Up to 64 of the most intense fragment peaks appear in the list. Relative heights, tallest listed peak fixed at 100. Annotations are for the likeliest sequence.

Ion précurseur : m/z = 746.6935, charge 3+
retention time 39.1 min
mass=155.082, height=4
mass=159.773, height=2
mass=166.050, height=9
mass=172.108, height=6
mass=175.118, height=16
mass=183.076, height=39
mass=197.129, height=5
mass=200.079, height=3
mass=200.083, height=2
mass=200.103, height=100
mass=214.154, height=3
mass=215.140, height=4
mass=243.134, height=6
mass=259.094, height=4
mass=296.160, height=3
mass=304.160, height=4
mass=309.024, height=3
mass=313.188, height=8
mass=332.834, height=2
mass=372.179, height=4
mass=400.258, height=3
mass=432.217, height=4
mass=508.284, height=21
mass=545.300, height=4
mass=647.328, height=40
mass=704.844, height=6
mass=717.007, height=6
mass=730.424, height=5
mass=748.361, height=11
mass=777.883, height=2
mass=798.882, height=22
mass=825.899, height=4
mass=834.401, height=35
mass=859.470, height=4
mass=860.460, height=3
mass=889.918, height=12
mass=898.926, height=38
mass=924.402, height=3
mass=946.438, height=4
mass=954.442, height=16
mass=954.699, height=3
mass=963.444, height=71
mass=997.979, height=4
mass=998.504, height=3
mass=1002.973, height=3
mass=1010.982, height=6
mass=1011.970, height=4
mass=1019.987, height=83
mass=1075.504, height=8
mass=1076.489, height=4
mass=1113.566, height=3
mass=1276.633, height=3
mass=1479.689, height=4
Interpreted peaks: 172.108 -> a2 | 175.118 -> y1 | 183.076 -> b2-NH3 | 200.103 -> b2 | 215.140 -> int IE-CO | 243.134 -> int IE | 259.094 -> int EE | 296.160 -> b3-NH3 | 304.160 -> y2 | 313.188 -> b3 | 432.217 -> y3 | 508.284 -> y7++ | 545.300 -> y4 | 647.328 -> y9++ | 704.844 -> y10++ | 730.424 -> y5 | 748.361 -> y11++ | 798.882 -> y12++ | 825.899 -> y13-NH3++ | 834.401 -> y13++ | 859.470 -> y6 | 889.918 -> y14-H2O++ | 898.926 -> y14++ | 954.442 -> y15-H2O++ | 963.444 -> y15++ | 1010.982 -> y16-H2O++ | 1019.987 -> y16++ | 1075.504 -> y17-NH3++ | 1113.566 -> y8-NH3 | 1276.633 -> y9-NH3
Matches:
#1 AQIEEATSDYDREK(cam)LQER | 90%
PTMs: carbamidomethylation on K14
Theoretical neutral mass: 2237.0560 Da
Precursor mass error: +1.2 ppm
Protein match: Chaperonin GroEL (groEL, Q1LQS4)
Protein positions: 351-368
Measured neutral mass: 2237.059 Da
Stretches of unproven order: A1-Q2, Y10-D11

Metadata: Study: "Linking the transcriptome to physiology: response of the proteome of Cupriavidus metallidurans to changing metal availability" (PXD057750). Taxon: Cupriavidus metallidurans CH34. Recorded for this sample: medium: Tris-buffered mineral salt medium with sodium gluconate. The peptides come from proteins digested with trypsin. The peptide ions were fragmented by HCD; the mass spectrometer was Orbitrap Exploris 480.